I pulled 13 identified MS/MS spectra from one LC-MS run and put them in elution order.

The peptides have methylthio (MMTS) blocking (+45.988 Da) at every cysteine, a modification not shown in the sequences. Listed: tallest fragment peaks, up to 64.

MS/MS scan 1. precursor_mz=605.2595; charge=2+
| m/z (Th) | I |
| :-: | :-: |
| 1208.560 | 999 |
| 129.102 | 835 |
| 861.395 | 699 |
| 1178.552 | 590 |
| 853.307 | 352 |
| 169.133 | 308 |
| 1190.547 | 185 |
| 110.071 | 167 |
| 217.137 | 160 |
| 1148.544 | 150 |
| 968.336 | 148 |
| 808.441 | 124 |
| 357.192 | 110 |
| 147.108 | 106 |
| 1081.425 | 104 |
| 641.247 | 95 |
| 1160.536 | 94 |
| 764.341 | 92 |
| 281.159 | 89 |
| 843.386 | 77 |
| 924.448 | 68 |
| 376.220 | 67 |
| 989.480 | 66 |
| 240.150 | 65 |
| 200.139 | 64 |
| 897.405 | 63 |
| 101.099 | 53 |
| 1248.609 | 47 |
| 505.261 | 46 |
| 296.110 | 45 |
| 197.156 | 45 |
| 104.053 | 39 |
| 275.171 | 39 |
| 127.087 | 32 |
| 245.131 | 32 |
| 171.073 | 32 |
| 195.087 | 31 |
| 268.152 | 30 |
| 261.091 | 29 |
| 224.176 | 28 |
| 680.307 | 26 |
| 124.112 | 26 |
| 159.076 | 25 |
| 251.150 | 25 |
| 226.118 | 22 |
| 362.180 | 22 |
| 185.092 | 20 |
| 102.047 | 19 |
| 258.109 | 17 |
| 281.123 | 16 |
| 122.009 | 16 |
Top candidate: KLDPDSEECK (0.90)
Precursor mass error: -0.7 ppm
Matched intensity: 23%
Stretches of unproven order: P4-E8, C9-K10
Annotation: y1-H2O at 129.102 | b2-H2O at 224.176 | y2 at 296.110 | y7 at 853.307 | y8 at 968.336 | y9 at 1081.425

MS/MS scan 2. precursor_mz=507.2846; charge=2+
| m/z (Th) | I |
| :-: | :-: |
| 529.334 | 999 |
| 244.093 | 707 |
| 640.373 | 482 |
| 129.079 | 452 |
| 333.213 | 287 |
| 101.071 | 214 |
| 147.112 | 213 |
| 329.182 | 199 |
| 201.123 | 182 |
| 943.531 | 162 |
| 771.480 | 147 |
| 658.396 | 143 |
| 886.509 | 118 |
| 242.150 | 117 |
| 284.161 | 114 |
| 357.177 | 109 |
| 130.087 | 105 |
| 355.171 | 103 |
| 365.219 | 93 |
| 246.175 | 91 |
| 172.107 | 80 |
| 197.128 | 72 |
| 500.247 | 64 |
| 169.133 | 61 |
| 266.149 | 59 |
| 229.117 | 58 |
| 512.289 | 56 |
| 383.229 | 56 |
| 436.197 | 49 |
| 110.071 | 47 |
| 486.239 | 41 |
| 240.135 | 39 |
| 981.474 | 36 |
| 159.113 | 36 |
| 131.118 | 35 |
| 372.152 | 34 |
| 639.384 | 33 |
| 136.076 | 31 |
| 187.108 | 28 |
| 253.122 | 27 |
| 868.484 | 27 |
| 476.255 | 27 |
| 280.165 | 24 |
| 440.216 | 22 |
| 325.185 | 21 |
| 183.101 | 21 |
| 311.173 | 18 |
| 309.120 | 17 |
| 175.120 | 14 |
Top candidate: AGDLQPVSVK (0.95)
Precursor mass error: -0.7 ppm
Matched intensity: 68%
Stretches of unproven order: A1-D3, P6-V7, S8-V9
Annotation: a2 at 101.071 | y1-NH3 at 130.087 | y1 at 147.112 | internal-VS-CO at 159.113 | internal-PV-CO at 169.133 | internal-VS at 187.108 | internal-PV at 197.128 | internal-DL-CO at 201.123 | internal-DL at 229.117 | internal-LQ at 242.150 | b3 at 244.093 | internal-PVS-H2O at 266.149 | internal-PVS at 284.161 | internal-QPV at 325.185 | a4 at 329.182 | y3 at 333.213 | b4 at 357.177 | internal-PVSV at 383.229 | y5 at 529.334 | y6-H2O at 639.384 | y6-NH3 at 640.373 | y8-NH3 at 868.484

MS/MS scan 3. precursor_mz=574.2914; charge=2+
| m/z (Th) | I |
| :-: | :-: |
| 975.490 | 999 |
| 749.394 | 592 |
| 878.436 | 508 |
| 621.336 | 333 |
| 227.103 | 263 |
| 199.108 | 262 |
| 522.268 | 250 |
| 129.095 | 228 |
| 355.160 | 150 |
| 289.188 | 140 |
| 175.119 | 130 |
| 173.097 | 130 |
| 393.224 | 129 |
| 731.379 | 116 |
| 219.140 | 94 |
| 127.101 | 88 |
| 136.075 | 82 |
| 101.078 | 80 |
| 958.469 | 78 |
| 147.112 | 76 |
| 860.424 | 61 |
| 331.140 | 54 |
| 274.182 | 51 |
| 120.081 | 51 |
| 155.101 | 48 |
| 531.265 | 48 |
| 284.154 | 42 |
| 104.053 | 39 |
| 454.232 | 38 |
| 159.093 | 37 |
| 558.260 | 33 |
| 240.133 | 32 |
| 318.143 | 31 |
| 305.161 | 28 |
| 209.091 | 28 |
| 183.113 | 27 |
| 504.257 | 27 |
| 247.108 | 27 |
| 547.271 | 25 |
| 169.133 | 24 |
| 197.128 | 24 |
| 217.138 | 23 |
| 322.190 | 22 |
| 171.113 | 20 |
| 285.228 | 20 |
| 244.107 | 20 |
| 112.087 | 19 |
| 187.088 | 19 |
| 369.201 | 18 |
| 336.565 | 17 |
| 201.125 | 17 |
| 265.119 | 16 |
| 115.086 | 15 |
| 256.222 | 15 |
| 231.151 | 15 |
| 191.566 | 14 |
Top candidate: ATPEQVEAFR (0.99)
Precursor mass error: +1.1 ppm
Matched intensity: 71%
Stretches of unproven order: A1-T2
Annotation: immonium R-NH3 at 112.087 | immonium F at 120.081 | internal-TP-CO at 171.113 | y1 at 175.119 | internal-TP at 199.108 | internal-PE-H2O at 209.091 | internal-PE at 227.103 | y2-NH3 at 305.161 | y2 at 322.190 | internal-PEQ at 355.160 | y3 at 393.224 | internal-PEQV at 454.232 | y4-H2O at 504.257 | y4 at 522.268 | y5 at 621.336 | y6-H2O at 731.379 | y6 at 749.394 | y7-H2O at 860.424 | y7 at 878.436 | y8-NH3 at 958.469 | y8 at 975.490

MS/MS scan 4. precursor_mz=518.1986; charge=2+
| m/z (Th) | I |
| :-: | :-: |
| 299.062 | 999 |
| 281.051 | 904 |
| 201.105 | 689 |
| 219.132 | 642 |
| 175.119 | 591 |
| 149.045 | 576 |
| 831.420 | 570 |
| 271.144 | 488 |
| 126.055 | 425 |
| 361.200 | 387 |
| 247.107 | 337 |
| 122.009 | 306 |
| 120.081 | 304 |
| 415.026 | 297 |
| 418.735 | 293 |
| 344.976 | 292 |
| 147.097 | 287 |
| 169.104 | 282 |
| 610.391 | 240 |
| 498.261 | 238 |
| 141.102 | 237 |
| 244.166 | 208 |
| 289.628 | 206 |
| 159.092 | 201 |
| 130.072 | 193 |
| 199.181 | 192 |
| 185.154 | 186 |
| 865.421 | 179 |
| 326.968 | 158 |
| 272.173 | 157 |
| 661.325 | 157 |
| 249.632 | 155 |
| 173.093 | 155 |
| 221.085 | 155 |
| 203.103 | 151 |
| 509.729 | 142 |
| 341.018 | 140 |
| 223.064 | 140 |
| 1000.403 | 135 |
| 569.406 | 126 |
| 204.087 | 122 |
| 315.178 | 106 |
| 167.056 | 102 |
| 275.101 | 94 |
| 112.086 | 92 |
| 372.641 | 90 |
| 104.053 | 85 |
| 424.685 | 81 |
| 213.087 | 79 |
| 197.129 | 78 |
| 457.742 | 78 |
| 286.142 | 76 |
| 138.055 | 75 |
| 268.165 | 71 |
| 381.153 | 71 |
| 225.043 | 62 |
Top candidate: (-17.03)-QYCNHWR (0.90)
Precursor mass error: -2.4 ppm
Matched intensity: 15%
Stretches of unproven order: Q1-Y2, C3-N4
Annotation: immonium R-NH3 at 112.086 | immonium W at 159.092 | y1 at 175.119 | a2 at 247.107 | b2 at 275.101 | y2 at 361.200 | y5-NH3++ at 372.641 | y5++ at 381.153 | y3 at 498.261

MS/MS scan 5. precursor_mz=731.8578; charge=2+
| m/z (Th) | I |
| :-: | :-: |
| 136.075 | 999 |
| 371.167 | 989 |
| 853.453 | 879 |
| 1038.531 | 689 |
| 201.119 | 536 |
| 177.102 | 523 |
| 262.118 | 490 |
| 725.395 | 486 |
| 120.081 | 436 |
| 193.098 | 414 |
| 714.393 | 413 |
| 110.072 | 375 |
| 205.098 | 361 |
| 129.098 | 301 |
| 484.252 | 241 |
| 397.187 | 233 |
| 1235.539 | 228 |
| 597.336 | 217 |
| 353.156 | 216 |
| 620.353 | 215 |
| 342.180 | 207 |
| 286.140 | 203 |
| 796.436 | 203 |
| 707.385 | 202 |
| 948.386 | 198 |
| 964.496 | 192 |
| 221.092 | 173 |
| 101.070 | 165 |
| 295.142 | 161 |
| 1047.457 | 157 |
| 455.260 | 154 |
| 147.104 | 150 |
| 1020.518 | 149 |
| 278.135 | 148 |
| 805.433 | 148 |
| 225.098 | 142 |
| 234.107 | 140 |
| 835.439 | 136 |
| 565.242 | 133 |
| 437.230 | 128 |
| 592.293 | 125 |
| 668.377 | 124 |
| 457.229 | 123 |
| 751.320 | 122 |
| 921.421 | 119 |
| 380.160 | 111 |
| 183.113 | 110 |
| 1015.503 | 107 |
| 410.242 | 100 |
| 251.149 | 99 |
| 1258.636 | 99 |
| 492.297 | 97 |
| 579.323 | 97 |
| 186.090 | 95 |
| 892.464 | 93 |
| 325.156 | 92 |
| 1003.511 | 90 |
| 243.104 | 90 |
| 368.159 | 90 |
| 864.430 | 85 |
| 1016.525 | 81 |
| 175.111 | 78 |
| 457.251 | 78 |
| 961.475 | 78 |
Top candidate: GFGYGQGAGALIHSQ (0.99)
Precursor mass error: +0.7 ppm
Matched intensity: 63%
Stretches of unproven order: G1-F2, G5-Q6, S14-Q15
Annotation: immonium Q at 101.070 | immonium H at 110.072 | immonium F at 120.081 | immonium Y at 136.075 | a2 at 177.102 | internal-GY-CO at 193.098 | b2 at 205.098 | internal-GY at 221.092 | internal-HS at 225.098 | y2 at 234.107 | internal-IH at 251.149 | b3 at 262.118 | y3-H2O at 353.156 | internal-FGY at 368.159 | y3 at 371.167 | y4 at 484.252 | y5-H2O at 579.323 | y12-H2O++ at 592.293 | y5 at 597.336 | y6 at 668.377 | y7-H2O at 707.385 | y7 at 725.395 | y8 at 796.436 | y9-H2O at 835.439 | y9 at 853.453 | y10-NH3 at 964.496 | y11-H2O at 1020.518 | y11 at 1038.531 | y13 at 1258.636

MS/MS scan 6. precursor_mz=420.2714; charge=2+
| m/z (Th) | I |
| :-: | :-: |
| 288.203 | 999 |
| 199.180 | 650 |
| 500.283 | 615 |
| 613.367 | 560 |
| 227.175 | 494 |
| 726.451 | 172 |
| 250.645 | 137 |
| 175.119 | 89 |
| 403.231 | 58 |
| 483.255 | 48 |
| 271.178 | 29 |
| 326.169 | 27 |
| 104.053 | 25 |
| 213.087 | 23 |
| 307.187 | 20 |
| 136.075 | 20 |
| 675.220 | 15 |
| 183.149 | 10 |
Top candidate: LLLPDIR (0.99)
Precursor mass error: +0.7 ppm
Matched intensity: 98%
Stretches of unproven order: none
Annotation: y1 at 175.119 | a2 at 199.180 | internal-PD at 213.087 | b2 at 227.175 | y4++ at 250.645 | y2-NH3 at 271.178 | y2 at 288.203 | y5++ at 307.187 | internal-LPD at 326.169 | y3 at 403.231 | y4-NH3 at 483.255 | y4 at 500.283 | y5 at 613.367 | y6 at 726.451

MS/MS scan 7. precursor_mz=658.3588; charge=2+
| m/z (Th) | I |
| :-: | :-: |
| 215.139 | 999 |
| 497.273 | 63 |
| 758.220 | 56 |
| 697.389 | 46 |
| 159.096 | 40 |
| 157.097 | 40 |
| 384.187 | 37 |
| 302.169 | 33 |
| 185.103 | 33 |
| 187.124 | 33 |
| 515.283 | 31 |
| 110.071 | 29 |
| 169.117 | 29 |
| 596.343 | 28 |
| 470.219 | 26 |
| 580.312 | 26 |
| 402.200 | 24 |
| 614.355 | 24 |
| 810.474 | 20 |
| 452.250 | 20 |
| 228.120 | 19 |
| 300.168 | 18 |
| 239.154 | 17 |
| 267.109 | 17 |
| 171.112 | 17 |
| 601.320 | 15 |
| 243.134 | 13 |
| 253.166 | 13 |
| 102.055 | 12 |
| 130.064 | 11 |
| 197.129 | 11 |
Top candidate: LGGSTVVTLEGSPV (0.90)
Precursor mass error: -0.0 ppm
Matched intensity: 74%
Stretches of unproven order: L1-G2, G3-V6, L9-G11, P13-V14
Annotation: immonium E at 102.055 | b2 at 171.112 | y2-H2O at 197.129 | y2 at 215.139 | internal-LE at 243.134 | y3 at 302.169 | y5-H2O at 470.219 | b6-H2O at 497.273 | b6 at 515.283 | b7-H2O at 596.343 | y6 at 601.320 | b7 at 614.355 | b8-H2O at 697.389 | b9-H2O at 810.474

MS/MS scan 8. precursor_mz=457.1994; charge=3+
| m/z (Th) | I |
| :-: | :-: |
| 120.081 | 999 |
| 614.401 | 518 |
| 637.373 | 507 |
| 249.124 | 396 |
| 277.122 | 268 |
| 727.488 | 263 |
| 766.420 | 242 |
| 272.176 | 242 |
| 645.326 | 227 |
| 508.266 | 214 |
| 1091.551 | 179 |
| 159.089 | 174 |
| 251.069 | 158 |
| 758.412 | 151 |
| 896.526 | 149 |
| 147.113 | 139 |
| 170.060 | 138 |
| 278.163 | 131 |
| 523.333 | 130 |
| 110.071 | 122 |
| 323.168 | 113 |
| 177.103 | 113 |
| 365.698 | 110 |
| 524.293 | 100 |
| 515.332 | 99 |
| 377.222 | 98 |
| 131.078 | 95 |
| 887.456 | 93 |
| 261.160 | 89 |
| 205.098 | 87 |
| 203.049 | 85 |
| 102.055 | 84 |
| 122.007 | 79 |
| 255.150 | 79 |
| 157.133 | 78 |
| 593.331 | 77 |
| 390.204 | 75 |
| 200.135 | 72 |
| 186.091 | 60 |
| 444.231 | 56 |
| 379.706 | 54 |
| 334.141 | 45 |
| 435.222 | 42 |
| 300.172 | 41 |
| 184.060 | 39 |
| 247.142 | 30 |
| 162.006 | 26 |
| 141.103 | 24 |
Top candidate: CEGFELHFWR (0.99)
Precursor mass error: +1.5 ppm
Matched intensity: 36%
Stretches of unproven order: C1-E2, G3-F4, F8-R10
Annotation: immonium E at 102.055 | immonium H at 110.071 | immonium F at 120.081 | a1 at 122.007 | immonium W at 159.089 | y4++ at 323.168 | internal-EGF at 334.141 | y5++ at 379.706 | y6-H2O++ at 435.222 | y6++ at 444.231 | y3 at 508.266 | y4 at 645.326 | y5 at 758.412 | y6 at 887.456 | y8 at 1091.551
Apparently also in the isolation window: FELFVMK [z=2] - y1 at 147.113 | y3 at 377.222 | b3 at 390.204 | y4 at 524.293 | y5 at 637.373 | y6 at 766.420

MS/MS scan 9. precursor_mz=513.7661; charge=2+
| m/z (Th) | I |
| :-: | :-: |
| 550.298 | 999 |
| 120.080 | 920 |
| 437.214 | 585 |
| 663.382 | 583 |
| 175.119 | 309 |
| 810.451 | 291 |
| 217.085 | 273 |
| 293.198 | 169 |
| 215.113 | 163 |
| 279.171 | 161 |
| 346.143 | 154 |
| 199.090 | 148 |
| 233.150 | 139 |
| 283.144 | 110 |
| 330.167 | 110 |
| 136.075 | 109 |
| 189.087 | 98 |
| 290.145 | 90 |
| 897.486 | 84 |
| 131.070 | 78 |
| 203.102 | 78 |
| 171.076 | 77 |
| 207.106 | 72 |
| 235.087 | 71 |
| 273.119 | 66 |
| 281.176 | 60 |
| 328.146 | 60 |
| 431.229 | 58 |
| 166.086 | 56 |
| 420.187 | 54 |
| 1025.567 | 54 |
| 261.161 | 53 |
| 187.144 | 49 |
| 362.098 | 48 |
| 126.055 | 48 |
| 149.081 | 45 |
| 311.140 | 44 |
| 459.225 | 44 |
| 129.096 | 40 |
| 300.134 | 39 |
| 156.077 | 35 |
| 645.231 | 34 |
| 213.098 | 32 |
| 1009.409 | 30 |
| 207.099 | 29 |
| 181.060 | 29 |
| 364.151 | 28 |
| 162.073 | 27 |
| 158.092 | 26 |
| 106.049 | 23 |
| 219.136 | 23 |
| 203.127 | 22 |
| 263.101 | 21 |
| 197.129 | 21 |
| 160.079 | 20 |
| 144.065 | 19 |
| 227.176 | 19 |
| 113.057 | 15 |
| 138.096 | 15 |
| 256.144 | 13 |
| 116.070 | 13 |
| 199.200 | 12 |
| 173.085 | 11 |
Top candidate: ESFLLFDR (0.99)
Precursor mass error: -0.5 ppm
Matched intensity: 65%
Stretches of unproven order: none
Annotation: immonium F at 120.080 | y1-NH3 at 158.092 | y1 at 175.119 | a2 at 189.087 | b2 at 217.085 | internal-LL at 227.176 | internal-FL at 261.161 | internal-FD at 263.101 | y2-NH3 at 273.119 | y2 at 290.145 | b3-H2O at 346.143 | b3 at 364.151 | y3-NH3 at 420.187 | y3 at 437.214 | b4-H2O at 459.225 | y4 at 550.298 | y5 at 663.382 | y6 at 810.451 | y7 at 897.486

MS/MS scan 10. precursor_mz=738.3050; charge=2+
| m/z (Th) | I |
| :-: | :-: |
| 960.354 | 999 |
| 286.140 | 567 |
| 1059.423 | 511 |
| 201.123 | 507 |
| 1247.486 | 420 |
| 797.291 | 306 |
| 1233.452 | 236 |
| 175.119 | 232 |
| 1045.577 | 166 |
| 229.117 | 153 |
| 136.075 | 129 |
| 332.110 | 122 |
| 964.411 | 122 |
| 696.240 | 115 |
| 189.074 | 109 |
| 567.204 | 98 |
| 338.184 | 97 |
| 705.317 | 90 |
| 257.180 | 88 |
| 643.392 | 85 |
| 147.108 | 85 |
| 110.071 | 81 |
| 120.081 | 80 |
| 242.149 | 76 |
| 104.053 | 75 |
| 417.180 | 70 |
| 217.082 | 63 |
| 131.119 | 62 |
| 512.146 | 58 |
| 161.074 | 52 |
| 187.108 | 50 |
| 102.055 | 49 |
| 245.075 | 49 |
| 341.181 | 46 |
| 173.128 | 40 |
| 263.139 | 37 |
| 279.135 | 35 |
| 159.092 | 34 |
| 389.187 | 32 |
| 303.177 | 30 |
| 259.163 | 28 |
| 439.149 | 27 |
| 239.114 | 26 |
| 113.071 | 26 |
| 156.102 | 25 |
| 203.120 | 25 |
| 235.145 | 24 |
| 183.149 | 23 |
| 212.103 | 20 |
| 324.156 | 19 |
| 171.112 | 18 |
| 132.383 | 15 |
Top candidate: DIGMVYTEQCDR (0.99)
Precursor mass error: +4.3 ppm
Matched intensity: 66%
Stretches of unproven order: D1-I2, Q9-D11
Annotation: immonium E at 102.055 | immonium M at 104.053 | immonium Y at 136.075 | internal-IG at 171.112 | y1 at 175.119 | a2 at 201.123 | b2 at 229.117 | internal-VY-CO at 235.145 | internal-VY at 263.139 | b3 at 286.140 | a4 at 389.187 | b4 at 417.180 | y4 at 567.204 | y5 at 696.240 | y6 at 797.291 | y7 at 960.354 | y8 at 1059.423 | y10 at 1247.486

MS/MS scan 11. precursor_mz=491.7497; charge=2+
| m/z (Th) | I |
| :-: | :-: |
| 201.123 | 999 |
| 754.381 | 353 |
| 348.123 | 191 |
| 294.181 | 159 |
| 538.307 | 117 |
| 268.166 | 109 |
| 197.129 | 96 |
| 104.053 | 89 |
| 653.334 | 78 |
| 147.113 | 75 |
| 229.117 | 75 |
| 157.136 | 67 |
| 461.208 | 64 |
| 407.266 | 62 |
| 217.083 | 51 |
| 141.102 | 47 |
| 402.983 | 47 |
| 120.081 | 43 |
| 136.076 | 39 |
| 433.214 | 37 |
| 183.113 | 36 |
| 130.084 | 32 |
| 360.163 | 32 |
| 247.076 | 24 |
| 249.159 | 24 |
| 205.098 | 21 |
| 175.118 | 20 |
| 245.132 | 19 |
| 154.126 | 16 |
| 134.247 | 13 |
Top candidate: DITDMLFK (0.99)
Precursor mass error: +0.7 ppm
Matched intensity: 80%
Stretches of unproven order: D1-I2
Annotation: immonium M at 104.053 | immonium F at 120.081 | y1-NH3 at 130.084 | y1 at 147.113 | a2 at 201.123 | internal-TD at 217.083 | b2 at 229.117 | internal-ML at 245.132 | internal-DM at 247.076 | y2 at 294.181 | internal-TDM at 348.123 | y3 at 407.266 | internal-ITDM at 461.208 | y4 at 538.307 | y5 at 653.334 | y6 at 754.381

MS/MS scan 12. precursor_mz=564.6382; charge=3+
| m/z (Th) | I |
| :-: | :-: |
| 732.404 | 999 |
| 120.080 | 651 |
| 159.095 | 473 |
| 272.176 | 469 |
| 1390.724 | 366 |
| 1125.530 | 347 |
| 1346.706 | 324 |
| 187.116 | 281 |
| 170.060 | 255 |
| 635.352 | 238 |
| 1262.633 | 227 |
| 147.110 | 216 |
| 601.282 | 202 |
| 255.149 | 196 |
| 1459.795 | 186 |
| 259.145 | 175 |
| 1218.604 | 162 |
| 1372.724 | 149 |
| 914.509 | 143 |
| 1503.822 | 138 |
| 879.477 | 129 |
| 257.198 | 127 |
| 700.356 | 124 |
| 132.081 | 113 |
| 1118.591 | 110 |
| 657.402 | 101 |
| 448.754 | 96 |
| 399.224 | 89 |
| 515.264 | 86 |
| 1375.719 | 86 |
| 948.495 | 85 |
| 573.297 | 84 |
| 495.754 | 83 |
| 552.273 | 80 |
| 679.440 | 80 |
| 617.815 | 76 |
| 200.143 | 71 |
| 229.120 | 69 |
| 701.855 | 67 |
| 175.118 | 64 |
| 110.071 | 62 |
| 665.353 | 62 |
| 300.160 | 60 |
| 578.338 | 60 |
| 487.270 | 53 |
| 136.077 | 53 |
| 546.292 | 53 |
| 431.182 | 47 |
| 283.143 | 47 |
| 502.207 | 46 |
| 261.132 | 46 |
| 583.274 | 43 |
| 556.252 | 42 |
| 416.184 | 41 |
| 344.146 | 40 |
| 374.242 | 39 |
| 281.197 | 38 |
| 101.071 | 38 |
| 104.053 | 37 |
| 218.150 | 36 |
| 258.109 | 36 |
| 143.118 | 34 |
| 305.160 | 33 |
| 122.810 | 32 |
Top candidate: VSDLDAVIFPGGFGVAK (0.99)
Precursor mass error: -0.1 ppm
Matched intensity: 32%
Stretches of unproven order: V1-A6, G12-F13, G14-V15
Annotation: immonium F at 120.080 | y1 at 147.110 | y2 at 218.150 | internal-DLD at 344.146 | y4 at 374.242 | internal-LDAV at 399.224 | internal-PGGFGV at 515.264 | y6 at 578.338 | b6-H2O at 583.274 | b6 at 601.282 | y7 at 635.352 | b7 at 700.356 | y8 at 732.404 | y9 at 879.477

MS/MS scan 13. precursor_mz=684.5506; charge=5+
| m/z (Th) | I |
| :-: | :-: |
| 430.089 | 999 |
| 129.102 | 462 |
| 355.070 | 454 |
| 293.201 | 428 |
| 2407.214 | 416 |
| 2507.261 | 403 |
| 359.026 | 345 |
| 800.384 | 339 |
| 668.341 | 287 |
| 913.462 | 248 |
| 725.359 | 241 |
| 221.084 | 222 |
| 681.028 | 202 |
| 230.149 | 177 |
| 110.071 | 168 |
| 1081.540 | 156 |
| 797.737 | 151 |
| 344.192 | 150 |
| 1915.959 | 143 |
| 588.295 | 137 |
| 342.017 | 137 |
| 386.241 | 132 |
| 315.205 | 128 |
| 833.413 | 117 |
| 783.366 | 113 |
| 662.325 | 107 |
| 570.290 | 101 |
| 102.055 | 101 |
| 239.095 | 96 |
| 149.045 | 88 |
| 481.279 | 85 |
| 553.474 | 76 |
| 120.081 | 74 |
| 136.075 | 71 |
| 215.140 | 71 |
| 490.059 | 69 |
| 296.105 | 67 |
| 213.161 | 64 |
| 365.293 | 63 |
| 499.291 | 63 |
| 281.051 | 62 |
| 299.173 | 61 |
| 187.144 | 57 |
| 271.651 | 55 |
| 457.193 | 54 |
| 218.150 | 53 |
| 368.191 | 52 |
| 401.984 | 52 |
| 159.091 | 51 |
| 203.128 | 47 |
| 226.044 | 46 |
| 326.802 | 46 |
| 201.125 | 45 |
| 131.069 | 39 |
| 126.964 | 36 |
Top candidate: TKNPETEIVEILHHLVQNNQEQVHSDAPAK (0.90)
Precursor mass error: -3.2 ppm
Matched intensity: 38%
Stretches of unproven order: T1-K2, P4-E5, T6-E7, E10-V16, Q17-N18, N19-Q20, E21-V23, S25-D26, A29-K30
Annotation: immonium E at 102.055 | immonium H at 110.071 | y1-H2O at 129.102 | y2-NH3 at 201.125 | y2 at 218.150 | b2 at 230.149 | y3 at 315.205 | b3 at 344.192 | y4 at 386.241 | internal-PETE at 457.193 | b5 at 570.290 | y6 at 588.295 | y12++ at 662.325 | y7 at 725.359 | y14++ at 783.366 | b7 at 800.384 | b8 at 913.462 | y10 at 1081.540 | y21 at 2407.214

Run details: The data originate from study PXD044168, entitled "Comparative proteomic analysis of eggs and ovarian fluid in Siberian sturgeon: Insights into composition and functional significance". The sample was prepared from Acipenser baerii. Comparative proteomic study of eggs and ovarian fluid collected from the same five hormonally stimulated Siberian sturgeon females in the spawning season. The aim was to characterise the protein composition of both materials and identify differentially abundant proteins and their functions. Protein digestion was performed with trypsin. Instrument | Orbitrap Exploris 480.